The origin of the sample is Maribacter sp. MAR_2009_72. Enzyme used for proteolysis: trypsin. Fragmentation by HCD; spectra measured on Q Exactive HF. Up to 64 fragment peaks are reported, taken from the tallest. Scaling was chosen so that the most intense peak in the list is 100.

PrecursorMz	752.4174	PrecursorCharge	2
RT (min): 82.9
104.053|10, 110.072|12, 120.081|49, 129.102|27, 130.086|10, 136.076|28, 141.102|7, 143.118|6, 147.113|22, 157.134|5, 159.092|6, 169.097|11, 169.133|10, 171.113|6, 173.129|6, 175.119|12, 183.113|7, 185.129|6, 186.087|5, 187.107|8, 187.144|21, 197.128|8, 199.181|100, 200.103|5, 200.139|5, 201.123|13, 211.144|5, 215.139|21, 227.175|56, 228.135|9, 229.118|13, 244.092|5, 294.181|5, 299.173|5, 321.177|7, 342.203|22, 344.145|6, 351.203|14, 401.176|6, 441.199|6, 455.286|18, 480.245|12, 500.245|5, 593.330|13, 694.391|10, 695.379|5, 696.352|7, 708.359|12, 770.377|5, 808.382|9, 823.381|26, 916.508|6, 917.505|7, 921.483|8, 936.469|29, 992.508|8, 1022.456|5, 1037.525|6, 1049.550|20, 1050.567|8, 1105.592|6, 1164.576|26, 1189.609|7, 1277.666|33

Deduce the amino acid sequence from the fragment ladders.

Precursor at m/z 752.4174 and 2+, hence neutral mass 1502.820 Da.

Series: y; read from: C-terminus; start: water plus a proton (19.018):
y1 147.113: +128.095 = K
y2 294.181: +147.068 = F
y3 351.203: +57.022 = G
y4 480.245: +129.042 = E
y5 593.330: +113.085 = L/I
y6 708.359: +115.029 = D
y7 823.381: +115.022 = maybe D
y8 936.469: +113.088 = L/I
y9 1049.550: +113.081 = L/I
y10 1164.576: +115.026 = D
y11 1277.666: +113.090 = L/I
Step from the last y ion to MH+: 226.16 = maybe L/I + L/I

We read the b series from the N-terminus, starting from a proton (1.007):
b2 227.175: +226.168 = maybe L/I + L/I
b4 455.286: +228.111 = perhaps D + L/I, or E + V, or M + P (order unknown)

Result: <226.168>LDLL<115.022>DLEGFK, incomplete where a mass is shown. L stands for leucine or isoleucine, which have the same mass.

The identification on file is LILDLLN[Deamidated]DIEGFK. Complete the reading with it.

The gap of 226.168 is LI, calculated 226.168.
The gap of 115.022 is N[Deamidated], calculated 115.027.
Peptide mass: 1502.823 Da (calculated).

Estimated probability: 0.99
Peak labels: 120.081 Imm-F, 129.102 y1-H2O, 130.086 y1-NH3, 147.113 y1, 199.181 a2, 201.123 internal-LD-CO, 227.175 b2, 229.118 internal-LD, 294.181 y2, 342.203 internal-ILD, 344.145 internal-LN[Deamidated]D, 351.203 y3, 455.286 b4, 480.245 y4, 593.330 y5, 708.359 y6, 823.381 y7, 936.469 y8, 1049.550 y9, 1164.576 y10, 1277.666 y11